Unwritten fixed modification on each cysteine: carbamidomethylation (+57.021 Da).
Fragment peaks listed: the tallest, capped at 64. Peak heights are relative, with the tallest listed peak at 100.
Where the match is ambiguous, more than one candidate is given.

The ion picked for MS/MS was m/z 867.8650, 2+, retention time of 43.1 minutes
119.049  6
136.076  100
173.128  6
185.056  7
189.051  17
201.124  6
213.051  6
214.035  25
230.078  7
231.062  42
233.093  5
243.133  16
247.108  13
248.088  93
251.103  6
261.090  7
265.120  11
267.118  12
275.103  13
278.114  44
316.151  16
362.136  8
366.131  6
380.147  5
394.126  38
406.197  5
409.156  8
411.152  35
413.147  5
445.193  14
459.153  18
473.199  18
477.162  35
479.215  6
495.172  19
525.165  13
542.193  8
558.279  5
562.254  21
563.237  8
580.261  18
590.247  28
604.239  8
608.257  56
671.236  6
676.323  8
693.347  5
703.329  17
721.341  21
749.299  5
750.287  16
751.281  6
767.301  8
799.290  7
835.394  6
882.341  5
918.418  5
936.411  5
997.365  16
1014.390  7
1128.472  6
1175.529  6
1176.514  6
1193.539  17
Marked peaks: 248.09 -> y2 +ND, 411.15 -> y3 +Y, 542.19 -> y4 +M, 671.24 -> y5 +E, 799.29 -> y6 +Q, 1014.39 -> y8 +NT, 380.15 -> b3 +EYS, 495.17 -> b4 +D, 608.26 -> b5 +I, 721.34 -> b6 +I, 835.39 -> b7 +N, 1193.54 -> b10 +TQE, 230.08 -> y2-H2O, 231.06 -> y2-NH3, 394.13 -> y3-NH3, 525.17 -> y4-NH3, 882.34 -> y7-H2O, 997.37 -> y8-NH3, 275.10 -> b2-H2O, 362.14 -> b3-H2O, 477.16 -> b4-H2O, 590.25 -> b5-H2O, 703.33 -> b6-H2O, 918.42 -> b8-H2O, 1175.53 -> b10-H2O, 1176.51 -> b10-NH3, 265.12 -> a2, 580.26 -> a5, 693.35 -> a6, 233.09 -> internal-YS-H2O, 251.10 -> internal-YS, 261.09 -> internal-EM, 278.11 -> internal-YN, 316.15 -> internal-SDI, 366.13 -> internal-YSD, 409.16 -> internal-MYN, 473.20 -> internal-NTQE, 479.22 -> internal-YSDI, 136.08 -> Imm-Y
Rank 1: EYSDIINTQEMYND
P(correct): 0.99
Molecular formula: C73H107N17O30S
Monoisotopic mass: 1733.7090 Da
Mass error: +3.7 ppm
Protein's organism: Homo sapiens
Observed mass: 1733.715 Da
Stretches of unproven order: E1-S3, N13-D14

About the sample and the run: The sample is from Homo sapiens. The spectra were recorded with HCD fragmentation.